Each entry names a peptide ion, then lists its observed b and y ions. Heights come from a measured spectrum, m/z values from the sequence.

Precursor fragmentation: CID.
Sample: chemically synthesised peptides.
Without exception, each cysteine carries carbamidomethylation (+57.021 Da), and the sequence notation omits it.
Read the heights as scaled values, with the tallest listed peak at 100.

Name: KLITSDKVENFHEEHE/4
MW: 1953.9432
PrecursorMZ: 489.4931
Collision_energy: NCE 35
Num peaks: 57
143.063 1 y(2)++
148.060 4 y(1)
227.426 3 y(5)+++
242.186 2 b(2)
262.829 1 b(7)+++
272.106 1 y(4)++
272.179 1 b(5)++
285.119 3 y(2)
295.852 1 b(8)+++
314.463 1 y(7)+++
340.635 4 y(5)++
355.270 2 b(3)
357.477 1 y(8)+++
376.880 1 b(10)+++
390.500 6 y(9)+++
393.740 1 b(7)++
414.162 6 y(3)
414.170 6 y(6)++
425.903 2 b(11)+++
433.198 21 y(10)+++
443.274 2 b(8)++
456.318 6 b(4)
471.191 14 y(7)++
471.541 14 y(11)+++
471.589 14 b(12)+++
500.551 3 y(12)+++
507.795 2 b(9)++
514.603 2 b(13)+++
534.234 15 y(13)+++
535.712 8 y(8)++
543.205 8 y(4)
543.350 8 b(5)
557.618 2 b(14)+++
564.817 2 b(10)++
585.247 22 y(9)++
609.623 100 y(15)+++
638.351 2 b(11)++
649.294 5 y(10)++
658.377 5 b(6)
680.263 4 y(5)
706.807 4 y(11)++
706.880 4 b(12)++
750.323 7 y(12)++
771.402 2 b(13)++
786.472 2 b(7)
800.847 28 y(13)++
827.332 4 y(6)
835.923 3 b(14)++
857.389 1 y(14)++
885.540 1 b(8)
904.452 1 b(15)++
941.375 1 y(7)
1014.583 1 b(9)
1070.417 1 y(8)
1128.626 1 b(10)
1169.486 1 y(9)
1275.694 1 b(11)

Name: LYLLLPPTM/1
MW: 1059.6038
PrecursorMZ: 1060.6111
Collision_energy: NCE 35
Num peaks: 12
348.159 5 y(3)
390.239 3 b(3)
445.212 100 y(4)
503.323 4 b(4)
558.296 6 y(5)
616.407 7 b(5)
671.380 7 y(6)
713.460 4 b(6)
784.464 2 y(7)
810.512 2 b(7)
911.560 27 b(8)
947.527 6 y(8)

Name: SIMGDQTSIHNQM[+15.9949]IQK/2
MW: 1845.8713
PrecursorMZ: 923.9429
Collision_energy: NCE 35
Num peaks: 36
275.171 2 y(2)
332.164 1 b(3)
388.255 5 y(3)
389.185 4 b(4)
504.212 10 b(5)
514.271 2 y(8)++
535.291 9 y(4)
608.311 3 y(10)++
632.271 12 b(6)
663.349 44 y(5)
672.340 30 y(11)++
729.854 14 y(12)++
730.319 13 b(13)++
733.319 16 b(7)
758.365 48 y(13)++
777.392 63 y(6)
786.861 11 b(14)++
820.351 4 b(8)
823.885 52 y(14)++
850.890 41 b(15)++
880.427 19 y(15)++
914.451 100 y(7)
933.435 3 b(9)
1027.535 18 y(8)
1070.494 35 b(10)
1114.567 37 y(9)
1184.536 15 b(11)
1215.615 25 y(10)
1312.595 18 b(12)
1343.674 11 y(11)
1458.701 2 y(12)
1459.630 12 b(13)
1515.722 7 y(13)
1572.714 19 b(14)
1646.762 1 y(14)
1700.773 6 b(15)

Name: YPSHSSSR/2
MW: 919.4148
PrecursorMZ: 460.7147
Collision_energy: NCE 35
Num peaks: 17
175.119 2 y(1)
243.111 1 b(4)++
261.123 12 b(2)
262.151 3 y(2)
287.141 13 y(5)++
330.657 47 y(6)++
348.155 6 b(3)
349.183 7 y(3)
379.183 100 y(7)++
436.215 30 y(4)
485.214 6 b(4)
572.246 2 b(5)
573.274 23 y(5)
659.278 3 b(6)
660.306 50 y(6)
746.310 2 b(7)
757.359 9 y(7)

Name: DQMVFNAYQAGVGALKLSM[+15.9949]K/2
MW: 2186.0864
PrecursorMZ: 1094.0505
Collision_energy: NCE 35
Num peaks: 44
375.133 11 b(3)
381.180 12 y(3)
474.202 11 b(4)
494.264 17 y(4)
510.300 1 y(10)++
545.818 2 y(11)++
609.847 4 y(12)++
621.270 8 b(5)
622.359 21 y(5)
691.379 4 y(13)++
726.898 8 y(14)++
735.313 24 b(6)
735.443 24 y(6)
783.919 13 y(15)++
806.350 32 b(7)
806.480 32 y(7)
847.422 5 b(16)++
857.453 31 y(16)++
863.502 61 y(8)
906.987 32 y(17)++
947.480 13 b(18)++
962.570 39 y(9)
969.413 25 b(8)
972.508 32 y(18)++
1019.592 75 y(10)
1020.998 43 b(19)++
1036.537 100 y(19)++
1097.472 6 b(9)
1168.509 21 b(10)
1218.688 29 y(12)
1225.531 12 b(11)
1324.599 25 b(12)
1381.620 56 b(13)
1381.751 56 y(13)
1452.658 37 b(14)
1452.788 37 y(14)
1565.742 12 b(15)
1566.831 43 y(15)
1693.837 6 b(16)
1713.899 29 y(16)
1806.921 23 b(17)
1812.968 4 y(17)
1893.953 6 b(18)
1944.008 3 y(18)

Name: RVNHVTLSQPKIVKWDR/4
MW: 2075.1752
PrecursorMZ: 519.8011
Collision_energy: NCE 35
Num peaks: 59
145.577 1 y(2)++
175.119 10 y(1)
185.614 1 b(3)++
202.112 1 y(4)+++
235.134 1 y(5)+++
236.470 1 b(6)+++
238.616 1 y(3)++
254.143 16 b(4)++
256.177 1 b(2)
274.164 1 b(7)+++
290.146 3 y(2)
302.664 1 y(4)++
303.175 1 b(8)+++
303.677 1 b(5)++
315.527 1 y(7)+++
345.861 12 b(9)+++
352.198 2 y(5)++
354.201 8 b(6)++
370.220 10 b(3)
390.565 1 y(9)+++
408.740 4 y(6)++
419.575 2 y(10)+++
454.259 4 b(8)++
457.270 3 y(11)+++
458.605 9 b(12)+++
472.787 1 y(7)++
476.225 8 y(3)
491.628 5 b(13)+++
507.279 27 b(4)
518.288 1 b(9)++
521.314 3 y(8)++
534.326 2 b(14)+++
566.815 2 b(10)++
569.662 2 y(14)+++
585.343 2 y(9)++
604.320 8 y(4)
606.347 5 b(5)
607.676 7 y(15)+++
628.859 18 y(10)++
630.862 7 b(11)++
640.699 23 y(16)+++
685.401 24 y(11)++
687.404 6 b(12)++
703.389 8 y(5)
707.395 2 b(6)
735.925 85 y(12)++
736.938 100 b(13)++
785.459 8 y(13)++
816.473 5 y(6)
820.479 2 b(7)
907.511 1 b(8)
944.568 1 y(7)
951.539 1 b(16)++
960.544 1 y(16)++
1035.569 2 b(9)
1041.620 4 y(8)
1132.622 1 b(10)
1169.679 1 y(9)
1256.711 1 y(10)

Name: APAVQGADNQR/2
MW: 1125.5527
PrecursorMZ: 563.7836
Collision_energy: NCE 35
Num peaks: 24
169.097 5 b(2)
175.119 2 y(1)
240.134 19 b(3)
302.146 1 y(5)++
303.178 5 y(2)
339.203 26 b(4)
394.686 5 y(7)++
417.220 19 y(3)
444.220 3 y(8)++
467.261 30 b(5)
479.739 5 y(9)++
524.283 5 b(6)
528.265 43 y(10)++
532.247 20 y(4)
595.320 7 b(7)
603.284 13 y(5)
660.306 100 y(6)
710.347 13 b(8)
788.365 68 y(7)
824.390 2 b(9)
887.433 23 y(8)
952.448 4 b(10)
958.470 17 y(9)
1055.523 1 y(10)

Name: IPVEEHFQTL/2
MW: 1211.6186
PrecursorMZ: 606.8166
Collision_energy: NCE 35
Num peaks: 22
211.144 5 b(2)
233.150 13 y(2)
310.213 3 b(3)
353.182 1 b(6)++
361.208 5 y(3)
439.255 4 b(4)
452.214 2 y(7)++
490.745 72 b(8)++
501.748 4 y(8)++
508.277 5 y(4)
541.269 100 b(9)++
550.275 82 y(9)++
568.298 5 b(5)
645.336 7 y(5)
705.357 17 b(6)
774.378 6 y(6)
852.425 18 b(7)
903.421 11 y(7)
980.484 36 b(8)
1002.489 16 y(8)
1081.531 5 b(9)
1099.542 8 y(9)

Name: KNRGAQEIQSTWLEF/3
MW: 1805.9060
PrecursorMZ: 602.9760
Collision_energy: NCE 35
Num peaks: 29
200.127 1 b(3)++
243.145 1 b(2)
264.156 1 b(5)++
295.129 2 y(2)
328.185 1 b(6)++
392.707 1 b(7)++
399.246 1 b(3)
408.213 1 y(3)
449.249 1 b(8)++
456.268 1 b(4)
513.278 1 b(9)++
527.305 1 b(5)
556.794 1 b(10)++
594.292 2 y(4)
607.318 1 b(11)++
655.363 1 b(6)
695.340 1 y(5)
700.357 12 b(12)++
756.900 36 b(13)++
782.372 1 y(6)
784.406 1 b(7)
821.421 100 b(14)++
839.913 1 y(14)++
897.490 1 b(8)
910.430 1 y(7)
1023.515 1 y(8)
1025.549 1 b(9)
1152.557 1 y(9)
1280.616 1 y(10)

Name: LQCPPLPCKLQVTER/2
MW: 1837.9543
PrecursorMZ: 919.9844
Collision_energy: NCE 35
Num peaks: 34
304.162 1 y(2)
402.181 5 b(3)
405.209 3 y(3)
437.261 1 y(7)++
504.278 2 y(4)
517.277 1 y(8)++
565.803 5 y(9)++
596.286 1 b(5)
604.320 1 b(10)++
622.345 2 y(10)++
632.336 3 y(5)
668.349 1 b(11)++
670.871 4 y(11)++
709.370 7 b(6)
719.398 100 y(12)++
745.420 5 y(6)
768.407 1 b(13)++
799.413 49 y(13)++
806.423 1 b(7)
863.442 3 y(14)++
873.515 2 y(7)
966.454 1 b(8)
1033.546 2 y(8)
1094.549 1 b(9)
1130.599 53 y(9)
1207.633 2 b(10)
1243.683 3 y(10)
1335.691 2 b(11)
1340.735 10 y(11)
1434.760 2 b(12)
1437.788 29 y(12)
1535.807 1 b(13)
1597.819 4 y(13)
1664.850 3 b(14)

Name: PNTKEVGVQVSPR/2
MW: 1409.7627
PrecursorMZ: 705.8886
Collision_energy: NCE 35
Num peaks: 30
212.103 8 b(2)
272.172 8 y(2)
313.151 13 b(3)
335.182 1 b(6)++
343.203 2 y(6)++
359.204 23 y(3)
413.227 1 b(8)++
421.248 1 y(8)++
441.246 12 b(4)
458.272 14 y(4)
477.256 2 b(9)++
570.288 22 b(5)
570.306 22 b(11)++
586.331 45 y(5)
600.341 33 y(11)++
657.362 22 y(12)++
669.357 48 b(6)
685.399 19 y(6)
726.378 5 b(7)
742.421 100 y(7)
825.446 19 b(8)
841.489 81 y(8)
953.505 8 b(9)
970.532 88 y(9)
1052.573 18 b(10)
1098.627 20 y(10)
1139.605 7 b(11)
1199.674 12 y(11)
1236.658 4 b(12)
1313.717 1 y(12)

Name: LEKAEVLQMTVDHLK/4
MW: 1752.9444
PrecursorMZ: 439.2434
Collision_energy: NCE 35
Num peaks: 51
133.090 1 y(3)+++
147.113 8 y(1)
171.432 2 y(4)+++
186.118 1 b(3)++
199.132 13 y(3)++
204.455 1 y(5)+++
221.637 1 b(4)++
238.138 1 y(6)+++
243.134 30 b(2)
256.645 3 y(4)++
260.197 16 y(2)
281.818 3 y(7)+++
286.158 5 b(5)++
306.179 15 y(5)++
324.504 10 y(8)+++
335.692 24 b(6)++
356.703 40 y(6)++
362.199 32 y(9)+++
371.229 9 b(3)
392.234 35 b(7)++
395.222 21 y(10)+++
397.256 25 y(3)
422.223 100 y(7)++
442.266 2 b(4)
456.263 54 b(8)++
461.915 8 y(12)+++
486.253 45 y(8)++
498.926 41 b(13)+++
504.613 56 y(13)+++
512.283 72 y(4)
521.784 27 b(9)++
536.620 21 b(14)+++
542.795 49 y(9)++
547.627 63 y(14)+++
571.309 97 b(5)
572.308 43 b(10)++
592.329 26 y(10)++
611.351 90 y(5)
621.842 7 b(11)++
656.850 5 y(11)++
670.377 70 b(6)
679.355 4 b(12)++
692.369 10 y(12)++
712.399 52 y(6)
747.885 3 b(13)++
756.416 1 y(13)++
783.461 16 b(7)
843.439 15 y(7)
911.520 12 b(8)
971.498 1 y(8)
1042.560 1 b(9)

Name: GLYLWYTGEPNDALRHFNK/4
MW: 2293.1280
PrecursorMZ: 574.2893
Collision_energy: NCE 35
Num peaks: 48
171.113 3 b(2)
182.433 1 y(4)+++
204.616 1 y(3)++
234.466 1 y(5)+++
261.156 2 y(2)
272.161 1 y(6)+++
273.145 1 y(4)++
334.176 16 b(3)
334.182 16 y(8)+++
351.196 1 y(5)++
372.197 1 y(9)+++
404.548 13 y(10)+++
443.256 3 y(7)++
447.260 14 b(4)
447.562 14 y(11)+++
466.569 7 y(12)+++
500.251 22 y(13)+++
500.770 22 y(8)++
554.606 40 y(14)+++
557.791 3 y(9)++
606.318 57 y(10)++
616.632 28 y(15)+++
629.644 1 b(16)+++
633.340 16 b(5)
654.327 53 y(16)+++
670.839 10 y(11)++
678.667 1 b(17)+++
699.350 39 y(12)++
708.681 100 y(17)+++
716.681 1 b(18)+++
746.376 5 y(18)+++
749.873 23 y(13)++
796.403 11 b(6)
814.468 1 y(6)
831.405 15 y(14)++
875.433 1 b(15)++
885.505 1 y(7)
897.451 3 b(7)
924.445 9 y(15)++
943.963 1 b(16)++
954.472 1 b(8)
980.987 1 y(16)++
1000.532 1 y(8)
1017.497 1 b(17)++
1062.519 1 y(17)++
1083.515 1 b(9)
1340.671 1 y(11)
1397.692 1 y(12)

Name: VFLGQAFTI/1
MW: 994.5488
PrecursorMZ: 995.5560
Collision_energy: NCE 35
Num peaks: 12
360.228 3 b(3)
380.218 1 y(3)
417.250 1 b(4)
451.255 2 y(4)
545.308 21 b(5)
579.314 5 y(5)
616.345 51 b(6)
636.335 15 y(6)
749.419 42 y(7)
763.414 100 b(7)
864.461 76 b(8)
896.488 3 y(8)